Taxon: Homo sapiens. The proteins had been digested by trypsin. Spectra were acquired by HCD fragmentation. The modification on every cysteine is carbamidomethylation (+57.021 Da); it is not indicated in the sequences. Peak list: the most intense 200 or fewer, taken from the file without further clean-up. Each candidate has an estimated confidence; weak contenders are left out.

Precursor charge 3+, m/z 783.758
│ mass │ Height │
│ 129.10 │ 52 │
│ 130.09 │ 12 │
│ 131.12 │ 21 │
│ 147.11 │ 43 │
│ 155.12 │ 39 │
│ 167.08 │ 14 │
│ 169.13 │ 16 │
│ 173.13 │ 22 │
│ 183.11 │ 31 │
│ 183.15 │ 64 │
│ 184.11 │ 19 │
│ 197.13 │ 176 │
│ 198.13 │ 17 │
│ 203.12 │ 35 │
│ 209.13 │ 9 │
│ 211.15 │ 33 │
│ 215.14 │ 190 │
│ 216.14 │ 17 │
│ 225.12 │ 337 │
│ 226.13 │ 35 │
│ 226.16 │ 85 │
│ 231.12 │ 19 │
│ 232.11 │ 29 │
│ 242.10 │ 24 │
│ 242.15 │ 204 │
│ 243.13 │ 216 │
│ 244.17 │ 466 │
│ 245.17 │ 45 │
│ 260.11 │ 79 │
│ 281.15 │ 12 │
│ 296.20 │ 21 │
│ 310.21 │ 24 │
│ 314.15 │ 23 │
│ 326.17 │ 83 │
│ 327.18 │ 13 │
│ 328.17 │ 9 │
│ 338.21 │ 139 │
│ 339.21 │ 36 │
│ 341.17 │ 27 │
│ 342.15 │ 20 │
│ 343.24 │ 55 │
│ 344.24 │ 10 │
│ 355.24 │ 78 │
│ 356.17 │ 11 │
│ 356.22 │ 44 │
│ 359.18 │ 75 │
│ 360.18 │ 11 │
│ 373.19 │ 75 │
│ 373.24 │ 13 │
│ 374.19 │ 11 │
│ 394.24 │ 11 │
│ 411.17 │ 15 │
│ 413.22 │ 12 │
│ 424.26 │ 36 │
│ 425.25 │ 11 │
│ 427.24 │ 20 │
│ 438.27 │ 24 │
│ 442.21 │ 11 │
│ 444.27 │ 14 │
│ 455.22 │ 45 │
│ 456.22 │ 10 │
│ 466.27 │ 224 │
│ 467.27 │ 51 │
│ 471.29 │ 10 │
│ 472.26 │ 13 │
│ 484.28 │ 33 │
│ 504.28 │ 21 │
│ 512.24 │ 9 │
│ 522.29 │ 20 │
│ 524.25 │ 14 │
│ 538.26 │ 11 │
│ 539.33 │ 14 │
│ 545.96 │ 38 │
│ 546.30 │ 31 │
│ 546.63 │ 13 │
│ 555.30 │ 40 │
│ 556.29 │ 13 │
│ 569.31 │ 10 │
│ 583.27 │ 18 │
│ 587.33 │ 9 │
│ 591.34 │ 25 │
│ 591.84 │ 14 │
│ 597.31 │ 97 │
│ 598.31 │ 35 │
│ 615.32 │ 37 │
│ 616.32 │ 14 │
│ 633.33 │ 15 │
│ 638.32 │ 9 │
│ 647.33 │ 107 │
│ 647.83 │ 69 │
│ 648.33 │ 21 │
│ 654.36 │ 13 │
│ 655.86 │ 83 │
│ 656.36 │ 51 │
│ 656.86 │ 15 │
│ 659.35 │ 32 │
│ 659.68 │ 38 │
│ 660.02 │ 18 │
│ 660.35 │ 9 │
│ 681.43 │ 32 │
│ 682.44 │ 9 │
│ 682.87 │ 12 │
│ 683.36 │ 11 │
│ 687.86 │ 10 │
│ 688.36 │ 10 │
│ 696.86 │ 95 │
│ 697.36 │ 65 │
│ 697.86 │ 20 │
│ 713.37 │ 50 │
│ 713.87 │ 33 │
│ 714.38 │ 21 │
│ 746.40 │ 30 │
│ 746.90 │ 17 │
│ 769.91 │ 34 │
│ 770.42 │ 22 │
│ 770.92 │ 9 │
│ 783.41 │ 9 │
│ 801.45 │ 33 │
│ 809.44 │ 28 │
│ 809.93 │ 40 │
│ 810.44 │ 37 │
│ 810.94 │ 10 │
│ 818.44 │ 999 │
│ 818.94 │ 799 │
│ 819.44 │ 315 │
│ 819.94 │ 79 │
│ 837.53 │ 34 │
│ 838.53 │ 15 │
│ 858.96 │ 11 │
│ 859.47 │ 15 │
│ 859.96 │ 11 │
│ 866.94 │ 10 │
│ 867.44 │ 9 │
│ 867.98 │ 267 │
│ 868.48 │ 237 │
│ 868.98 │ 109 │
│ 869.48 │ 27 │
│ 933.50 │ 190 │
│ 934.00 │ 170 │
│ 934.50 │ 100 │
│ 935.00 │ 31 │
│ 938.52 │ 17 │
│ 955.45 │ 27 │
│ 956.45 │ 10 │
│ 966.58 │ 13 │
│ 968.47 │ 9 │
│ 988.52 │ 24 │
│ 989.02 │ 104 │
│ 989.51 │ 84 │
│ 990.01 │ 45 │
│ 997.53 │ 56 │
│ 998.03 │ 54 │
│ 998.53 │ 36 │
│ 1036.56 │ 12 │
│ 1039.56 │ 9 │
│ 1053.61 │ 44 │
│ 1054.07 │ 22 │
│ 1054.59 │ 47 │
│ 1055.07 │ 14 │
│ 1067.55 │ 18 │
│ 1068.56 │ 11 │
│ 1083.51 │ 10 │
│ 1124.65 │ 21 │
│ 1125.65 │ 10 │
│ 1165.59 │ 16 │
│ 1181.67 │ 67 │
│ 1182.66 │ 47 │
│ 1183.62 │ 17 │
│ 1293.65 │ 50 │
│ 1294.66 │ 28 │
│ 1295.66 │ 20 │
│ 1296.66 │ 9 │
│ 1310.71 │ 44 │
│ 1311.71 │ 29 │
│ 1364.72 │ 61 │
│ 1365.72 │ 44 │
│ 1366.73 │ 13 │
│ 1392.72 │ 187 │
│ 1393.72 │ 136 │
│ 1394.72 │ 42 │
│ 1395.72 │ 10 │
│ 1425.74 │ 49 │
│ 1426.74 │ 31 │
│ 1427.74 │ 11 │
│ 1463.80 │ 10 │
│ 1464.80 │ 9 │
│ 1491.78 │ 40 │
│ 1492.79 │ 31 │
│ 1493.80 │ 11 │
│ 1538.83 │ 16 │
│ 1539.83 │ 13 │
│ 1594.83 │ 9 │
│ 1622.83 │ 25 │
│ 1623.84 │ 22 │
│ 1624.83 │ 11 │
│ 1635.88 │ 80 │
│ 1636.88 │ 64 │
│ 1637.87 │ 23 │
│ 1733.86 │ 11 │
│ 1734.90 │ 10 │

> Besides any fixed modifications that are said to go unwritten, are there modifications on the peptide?
Affirmative: acetylation on the N-terminus.

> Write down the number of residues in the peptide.
Residues: 21.

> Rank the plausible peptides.
[Acetyl]-SLLQMVPLDEGASERPLQVPK (99%)

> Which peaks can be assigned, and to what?
- y1-H2O, 129.10
- y1-NH3, 130.09
- y1, 147.11
- int(VP-CO), 169.13
- int(PL-CO), 183.15
- int(VP), 197.13
- int(VP)+i, 198.13
- int(MV-CO), 203.12
- int(PL), 211.15
- a2, 215.14
- a2+i, 216.14
- b2-H2O, 225.12
- b2-H2O+i, 226.13
- y2-H2O, 226.16
- int(MV), 231.12
- int(QM-CO), 232.11
- int(LQ), 242.15
- b2, 243.13
- y2, 244.17
- y2+i, 245.17
- int(QM), 260.11
- int(VPL), 310.21
- int(PLD), 326.17
- int(PLD)+i, 327.18
- int(MVP), 328.17
- b3-H2O, 338.21
- b3-H2O+i, 339.21
- y3, 343.24
- y3+i, 344.24
- int(LLQ), 355.24
- b3, 356.22
- int(QMV), 359.18
- int(QMV)+i, 360.18
- int(LQM), 373.19
- int(PLQV), 438.27
- int(PLDE), 455.22
- int(PLDE)+i, 456.22
- b4-H2O, 466.27
- b4-H2O+i, 467.27
- y4, 471.29
- b4, 484.28
- int(PLDEG), 512.24
- int(PLDEGA), 583.27
- y11²⁺, 591.34
- y11²⁺+i, 591.84
- b5-H2O, 597.31
- b5-H2O+i, 598.31
- b5, 615.32
- b5+i, 616.32
- y12²⁺, 655.86
- y12²⁺+i, 656.36
- y12²⁺+2i, 656.86
- y6, 681.43
- y6+i, 682.44
- y13²⁺, 713.37
- y13²⁺+i, 713.87
- y14²⁺, 769.91
- y14²⁺+i, 770.42
- y14²⁺+2i, 770.92
- y15-H2O²⁺, 809.44
- y15-NH3²⁺, 809.93
- y15-NH3²⁺+i, 810.44
- y15-NH3²⁺+2i, 810.94
- y15²⁺, 818.44
- y15²⁺+i, 818.94
- y15²⁺+2i, 819.44
- y15²⁺+3i, 819.94
- y7, 837.53
- y7+i, 838.53
- y16-H2O²⁺, 858.96
- y16-NH3²⁺, 859.47
- y16²⁺, 867.98
- y16²⁺+i, 868.48
- y16²⁺+2i, 868.98
- y16²⁺+3i, 869.48
- y17²⁺, 933.50
- y17²⁺+i, 934.00
- y17²⁺+2i, 934.50
- y17²⁺+3i, 935.00
- y8, 966.58
- y18-H2O²⁺, 988.52
- y18-NH3²⁺, 989.02
- y18-NH3²⁺+i, 989.51
- y18-NH3²⁺+2i, 990.01
- y18²⁺, 997.53
- y18²⁺+i, 998.03
- y18²⁺+2i, 998.53
- b9, 1039.56
- y9, 1053.61
- y19²⁺, 1054.07
- y10, 1124.65
- y10+i, 1125.65
- y11, 1181.67
- y11+i, 1182.66
- y12, 1310.71
- y12+i, 1311.71
- y13, 1425.74
- y13+i, 1426.74
- y13+2i, 1427.74
- y14, 1538.83
- y14+i, 1539.83
- y15, 1635.88
- y15+i, 1636.88
- y15+2i, 1637.87